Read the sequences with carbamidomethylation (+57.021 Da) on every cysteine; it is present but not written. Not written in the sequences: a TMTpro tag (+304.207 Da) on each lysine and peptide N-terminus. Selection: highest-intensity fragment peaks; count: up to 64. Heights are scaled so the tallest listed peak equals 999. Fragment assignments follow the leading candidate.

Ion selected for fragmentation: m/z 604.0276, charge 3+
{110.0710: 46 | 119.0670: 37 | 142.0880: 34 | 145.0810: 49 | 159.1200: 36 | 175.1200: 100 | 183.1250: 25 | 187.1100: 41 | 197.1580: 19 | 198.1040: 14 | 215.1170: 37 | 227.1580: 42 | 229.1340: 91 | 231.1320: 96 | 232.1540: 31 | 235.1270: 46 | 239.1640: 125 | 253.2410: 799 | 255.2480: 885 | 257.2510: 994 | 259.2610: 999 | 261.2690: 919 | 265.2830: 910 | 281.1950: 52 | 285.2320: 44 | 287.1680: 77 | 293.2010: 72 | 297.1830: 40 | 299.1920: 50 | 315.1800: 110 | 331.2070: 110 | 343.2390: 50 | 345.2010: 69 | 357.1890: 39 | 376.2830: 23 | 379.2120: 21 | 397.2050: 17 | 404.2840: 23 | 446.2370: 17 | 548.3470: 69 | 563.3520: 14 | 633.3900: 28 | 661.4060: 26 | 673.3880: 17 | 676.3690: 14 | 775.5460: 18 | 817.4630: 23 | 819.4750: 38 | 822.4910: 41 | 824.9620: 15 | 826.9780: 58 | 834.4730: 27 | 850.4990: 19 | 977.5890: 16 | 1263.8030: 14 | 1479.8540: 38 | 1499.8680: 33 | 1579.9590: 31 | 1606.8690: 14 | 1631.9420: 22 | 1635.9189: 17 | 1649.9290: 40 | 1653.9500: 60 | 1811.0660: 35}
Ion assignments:
175.12	y1 +R
331.21	y3 +VG
446.24	y4 +D
977.59	y6 +KV
404.28	b1 +V
548.35	b3 +SG
633.39	b7^2
1479.85	b9 +VD
215.12	y2-17
376.28	a1
Rank 1: VSGLGDKVDVGR (prob. 90%)
Calculated mass: 1809.0605 Da; Matched intensity: 6%

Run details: Taxon: Cricetulus griseus. Conditions of this sample: run type: fraction series; strain: CHO-K1 GS; material: cells; extract: tryptic peptides, high pH reversed-phase fraction; fraction: fraction 3. The enzyme used for digestion was trypsin. Analysis was carried out on timsTOF Pro.